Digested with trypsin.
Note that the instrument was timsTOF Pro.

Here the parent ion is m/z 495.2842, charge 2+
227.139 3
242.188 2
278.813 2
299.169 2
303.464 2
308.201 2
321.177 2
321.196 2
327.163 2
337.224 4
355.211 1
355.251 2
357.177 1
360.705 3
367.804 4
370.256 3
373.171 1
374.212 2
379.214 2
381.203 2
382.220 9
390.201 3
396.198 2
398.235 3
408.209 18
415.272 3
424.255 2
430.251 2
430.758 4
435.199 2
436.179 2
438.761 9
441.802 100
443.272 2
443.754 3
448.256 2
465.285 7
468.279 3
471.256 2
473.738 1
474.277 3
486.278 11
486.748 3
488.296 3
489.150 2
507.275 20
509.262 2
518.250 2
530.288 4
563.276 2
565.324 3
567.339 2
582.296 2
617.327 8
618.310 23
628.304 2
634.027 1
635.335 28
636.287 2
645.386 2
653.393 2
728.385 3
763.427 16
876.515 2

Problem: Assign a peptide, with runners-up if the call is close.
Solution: [+42.0106]-ALKQVSSSK (confident)

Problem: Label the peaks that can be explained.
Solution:
ion	m/z
y3	321.177
y4	408.209
y5	507.275
y6	635.335
y7	763.427
y7 2+	382.220
y8	876.515
y8 2+	438.761
b2	227.139
y4-H2O	390.201
y6-H2O	617.327
y6-NH3	618.310
y8-NH3 2+	430.251
b3-H2O	337.224
b4-H2O	465.285
prec-H2O 2+	486.278
int. LK	242.188

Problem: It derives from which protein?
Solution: Esterase D (ESD, A0AC11CV93), residues 12 to 20; number of other genes with the same peptide: 2.

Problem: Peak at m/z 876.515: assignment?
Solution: Identity of m/z 876.515: y8 - the last 8 residues (LKQVSSSK), charge 1+.